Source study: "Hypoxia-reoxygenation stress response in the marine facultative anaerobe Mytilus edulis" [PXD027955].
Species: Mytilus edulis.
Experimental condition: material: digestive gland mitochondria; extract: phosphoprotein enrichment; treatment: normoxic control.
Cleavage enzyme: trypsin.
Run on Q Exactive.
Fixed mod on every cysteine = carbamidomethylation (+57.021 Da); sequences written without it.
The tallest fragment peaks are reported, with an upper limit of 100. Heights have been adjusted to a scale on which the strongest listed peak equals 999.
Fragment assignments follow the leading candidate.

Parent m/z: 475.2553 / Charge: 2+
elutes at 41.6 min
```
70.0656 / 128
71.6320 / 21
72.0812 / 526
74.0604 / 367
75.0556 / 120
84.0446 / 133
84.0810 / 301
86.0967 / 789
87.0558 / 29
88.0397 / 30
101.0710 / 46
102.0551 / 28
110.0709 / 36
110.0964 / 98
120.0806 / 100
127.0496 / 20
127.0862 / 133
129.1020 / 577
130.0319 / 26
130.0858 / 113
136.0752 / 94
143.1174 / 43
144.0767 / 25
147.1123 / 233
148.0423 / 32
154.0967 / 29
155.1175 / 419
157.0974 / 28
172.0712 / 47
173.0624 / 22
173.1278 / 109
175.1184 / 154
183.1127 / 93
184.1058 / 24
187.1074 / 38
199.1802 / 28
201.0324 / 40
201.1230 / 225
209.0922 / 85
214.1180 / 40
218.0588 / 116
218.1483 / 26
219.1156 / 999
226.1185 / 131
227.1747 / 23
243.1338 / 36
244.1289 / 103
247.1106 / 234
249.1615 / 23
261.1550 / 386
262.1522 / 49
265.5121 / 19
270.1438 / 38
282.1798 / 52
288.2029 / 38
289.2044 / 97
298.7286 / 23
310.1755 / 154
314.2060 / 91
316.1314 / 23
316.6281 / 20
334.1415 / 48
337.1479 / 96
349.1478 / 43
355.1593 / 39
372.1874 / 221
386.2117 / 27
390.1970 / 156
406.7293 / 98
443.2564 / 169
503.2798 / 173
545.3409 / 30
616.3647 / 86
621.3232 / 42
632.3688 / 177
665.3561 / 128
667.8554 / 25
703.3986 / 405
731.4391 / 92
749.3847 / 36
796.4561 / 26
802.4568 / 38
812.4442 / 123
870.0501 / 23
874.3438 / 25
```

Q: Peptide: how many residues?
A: 8 residues.

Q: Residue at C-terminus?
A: Residue: lysine (K).

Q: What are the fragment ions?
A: {"y1": 147.11, "y2": 261.16, "y3": 390.20, "y4": 503.28, "y5": 616.36, "y6": 703.40, "y7": 802.46, "b2": 247.11, "b3": 334.14, "y1-H2O": 129.10, "y1-NH3": 130.09, "y2-NH3": 244.13, "y3-H2O": 372.19, "b2-CH4SO": 183.11, "b3-CH4SO": 270.14, "b3-H2O": 316.13, "a2": 219.12, "prec-CH4SO++": 443.26, "internal SL-CO": 173.13, "internal VS": 187.11, "internal LI-CO": 199.18, "internal SL": 201.12, "internal LI": 227.17, "internal IE": 243.13, "internal SLI": 314.21, "imm(V)": 72.08, "imm(E-H2O)": 84.04, "imm(K-NH3)": 84.08, "imm(L/I)": 86.10, "imm(N)": 87.06, "imm(E)": 102.06}

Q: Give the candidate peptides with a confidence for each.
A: {"M[Oxidation]VSLIENK": "very high"}

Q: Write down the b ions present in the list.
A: b2 and b3.

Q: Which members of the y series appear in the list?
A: y1, y2, y3, y4, y5, y6 and y7.

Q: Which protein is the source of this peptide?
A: YWHAB_Q_Z (MEDL_42393, A0A8S3TGS3), residues 69 to 76.